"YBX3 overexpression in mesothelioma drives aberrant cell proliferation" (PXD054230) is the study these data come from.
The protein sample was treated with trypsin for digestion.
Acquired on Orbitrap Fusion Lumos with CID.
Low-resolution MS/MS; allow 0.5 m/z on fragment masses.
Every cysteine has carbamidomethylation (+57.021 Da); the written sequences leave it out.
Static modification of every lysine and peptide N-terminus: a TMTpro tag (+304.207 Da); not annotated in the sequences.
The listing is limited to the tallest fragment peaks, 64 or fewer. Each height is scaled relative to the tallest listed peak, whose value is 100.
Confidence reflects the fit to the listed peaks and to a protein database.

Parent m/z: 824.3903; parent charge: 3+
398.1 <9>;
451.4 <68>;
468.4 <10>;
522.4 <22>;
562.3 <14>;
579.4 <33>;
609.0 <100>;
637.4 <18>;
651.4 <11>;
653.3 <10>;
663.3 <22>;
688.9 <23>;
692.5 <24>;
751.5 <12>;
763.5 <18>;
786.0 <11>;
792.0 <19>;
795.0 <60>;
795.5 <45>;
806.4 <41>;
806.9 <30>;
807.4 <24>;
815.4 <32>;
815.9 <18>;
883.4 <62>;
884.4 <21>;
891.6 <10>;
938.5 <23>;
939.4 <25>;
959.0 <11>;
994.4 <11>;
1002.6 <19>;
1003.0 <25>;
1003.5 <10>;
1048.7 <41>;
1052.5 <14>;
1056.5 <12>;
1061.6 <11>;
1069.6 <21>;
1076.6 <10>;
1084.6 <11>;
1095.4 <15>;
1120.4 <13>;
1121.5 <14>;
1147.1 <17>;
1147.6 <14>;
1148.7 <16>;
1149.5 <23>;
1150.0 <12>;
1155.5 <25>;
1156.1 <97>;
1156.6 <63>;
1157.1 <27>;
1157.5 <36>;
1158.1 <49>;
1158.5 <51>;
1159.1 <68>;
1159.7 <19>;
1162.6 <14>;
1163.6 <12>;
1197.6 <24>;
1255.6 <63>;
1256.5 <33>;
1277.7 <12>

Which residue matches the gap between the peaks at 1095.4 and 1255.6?
The residue mass of cysteine (C) with carbamidomethylation is 160.0, which matches the gap of 160.2.

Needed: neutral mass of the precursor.
Evaluating 3 × (m/z − 1.00728) gives 2470.149 Da.

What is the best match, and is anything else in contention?
  YSNKDCPDSAEEYER (almost certain)

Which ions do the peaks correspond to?
883.4,y7
1095.4,y9
1255.6,y10
959.0,y13(2+)
1002.6,y14(2+)
468.4,b1
609.0,b5(2+)
688.9,b6(2+)
795.0,b8(2+)
938.5,b11(2+)
1149.5,b14(2+)
651.4,b3-H2O
786.0,b8-H2O(2+)
1084.6,b13(2+) or b4-NH3
884.4,y7+i
1256.5,y10+i

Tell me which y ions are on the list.
y7, y9, y10, y13 and y14.

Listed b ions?
b1, b5, b6, b8, b11 and b14.

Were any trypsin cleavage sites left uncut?
1, located after K4.